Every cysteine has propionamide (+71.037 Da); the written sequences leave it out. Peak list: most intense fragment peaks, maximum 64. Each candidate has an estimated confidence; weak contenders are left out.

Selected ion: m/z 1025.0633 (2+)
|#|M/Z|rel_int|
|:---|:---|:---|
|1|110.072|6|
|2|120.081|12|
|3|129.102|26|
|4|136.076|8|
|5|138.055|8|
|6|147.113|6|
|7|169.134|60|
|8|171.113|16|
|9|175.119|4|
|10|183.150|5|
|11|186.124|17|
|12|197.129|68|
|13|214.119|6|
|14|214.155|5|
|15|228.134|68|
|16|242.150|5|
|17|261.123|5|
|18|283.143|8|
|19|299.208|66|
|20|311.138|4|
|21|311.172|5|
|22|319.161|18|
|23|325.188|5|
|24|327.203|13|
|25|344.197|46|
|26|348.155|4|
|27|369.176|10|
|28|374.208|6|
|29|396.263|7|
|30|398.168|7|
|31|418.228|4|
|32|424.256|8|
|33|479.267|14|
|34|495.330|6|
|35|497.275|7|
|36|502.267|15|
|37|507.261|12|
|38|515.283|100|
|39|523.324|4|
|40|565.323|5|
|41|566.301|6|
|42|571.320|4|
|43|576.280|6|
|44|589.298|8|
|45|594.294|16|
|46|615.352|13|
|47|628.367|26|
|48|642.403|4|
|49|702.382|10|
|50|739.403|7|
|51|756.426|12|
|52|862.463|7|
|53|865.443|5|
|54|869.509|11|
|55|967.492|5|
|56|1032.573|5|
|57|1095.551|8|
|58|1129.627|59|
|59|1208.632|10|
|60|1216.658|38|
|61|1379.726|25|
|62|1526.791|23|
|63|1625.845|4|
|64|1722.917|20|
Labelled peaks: y5 (515.283), internal VP (197.129), b3 (228.134), a4 (299.208), internal VP-CO (169.134), y10 (1129.627), internal PVF (344.197), y11 (1216.658), y1-H2O (129.102), y6 (628.367), y12 (1379.726), y13 (1526.791), y15 (1722.917), y3 (319.161), b2 (171.113), internal PVFYS (594.294), internal PYLQ (502.267), b4 (327.203), internal PYLQL (615.352), Imm-F (120.081), internal PVFY (507.261), y7 (756.426), y8 (869.509), internal PVGD (369.176), b5 (424.256), Imm-Y (136.076), internal FY-CO (283.143), internal FYS (398.168), y7-NH3 (739.403), y5-H2O (497.275), a5 (396.263), y1 (147.113), a6 (495.330), internal PYL (374.208), internal GGV (214.119), internal GGVP (311.172), internal PY (261.123), y10++ (565.323), internal LQ-CO (214.155), internal LQ (242.150), y9 (1032.573), y4 (418.228), internal YSP (348.155), internal FY (311.138), b6 (523.324), y14 (1625.845)
Suggested sequence: IGGVPVFYSPYLQLPVGDK (confident, 99%)
Modifications: none | Calculated monoisotopic mass: 2048.0983 Da | Matched intensity: 87% | Measured neutral mass: 2048.112 Da

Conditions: The digest was prepared with trypsin. The peptides were measured on Q Exactive.